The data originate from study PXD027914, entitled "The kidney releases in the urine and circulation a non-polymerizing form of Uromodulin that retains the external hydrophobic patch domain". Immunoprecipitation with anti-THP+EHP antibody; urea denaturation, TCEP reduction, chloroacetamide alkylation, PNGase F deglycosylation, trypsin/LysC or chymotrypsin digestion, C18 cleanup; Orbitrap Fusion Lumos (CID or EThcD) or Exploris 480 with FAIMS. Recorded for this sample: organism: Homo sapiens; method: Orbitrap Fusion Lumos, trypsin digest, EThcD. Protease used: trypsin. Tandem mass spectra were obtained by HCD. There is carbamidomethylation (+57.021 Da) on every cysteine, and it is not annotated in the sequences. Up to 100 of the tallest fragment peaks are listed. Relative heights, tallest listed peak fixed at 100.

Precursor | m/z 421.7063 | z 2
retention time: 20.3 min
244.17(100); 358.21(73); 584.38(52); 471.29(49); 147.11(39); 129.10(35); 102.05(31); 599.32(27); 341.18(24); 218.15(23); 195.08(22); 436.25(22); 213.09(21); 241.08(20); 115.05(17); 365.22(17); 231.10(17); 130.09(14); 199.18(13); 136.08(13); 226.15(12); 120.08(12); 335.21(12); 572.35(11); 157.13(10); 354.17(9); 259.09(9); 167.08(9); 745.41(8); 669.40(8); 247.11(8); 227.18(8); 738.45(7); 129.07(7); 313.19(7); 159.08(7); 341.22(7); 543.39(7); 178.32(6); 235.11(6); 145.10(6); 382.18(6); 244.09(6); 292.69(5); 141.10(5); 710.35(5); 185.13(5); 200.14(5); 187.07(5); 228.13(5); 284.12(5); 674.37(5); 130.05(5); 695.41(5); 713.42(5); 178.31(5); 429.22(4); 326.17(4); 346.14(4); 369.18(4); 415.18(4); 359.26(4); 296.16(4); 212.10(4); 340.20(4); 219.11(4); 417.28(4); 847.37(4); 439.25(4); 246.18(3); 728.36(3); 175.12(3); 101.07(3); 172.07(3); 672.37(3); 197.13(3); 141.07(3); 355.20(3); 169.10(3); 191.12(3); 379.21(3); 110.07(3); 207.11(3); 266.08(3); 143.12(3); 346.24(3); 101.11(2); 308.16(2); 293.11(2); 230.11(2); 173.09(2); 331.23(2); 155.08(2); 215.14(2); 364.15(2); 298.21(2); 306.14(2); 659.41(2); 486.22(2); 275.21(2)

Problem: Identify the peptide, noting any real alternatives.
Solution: GGEYAFAK [very high, 99%]

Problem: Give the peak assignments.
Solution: 101.11 immonium K, 102.05 immonium E, 115.05 b2, 120.08 immonium F, 129.10 y1-H2O, 130.09 y1-NH3, 136.08 immonium Y, 147.11 y1, 200.14 y2-H2O, 218.15 y2, 244.09 b3, 365.22 y3, 436.25 y4, 599.32 y5, 710.35 y6-H2O, 728.36 y6
Another precursor seems to contribute: EELINPK/2 at m/z 421.74, with 244.17 y2, 259.09 b2, 358.21 y3, 471.29 y4, 584.38 y5, 713.42 y6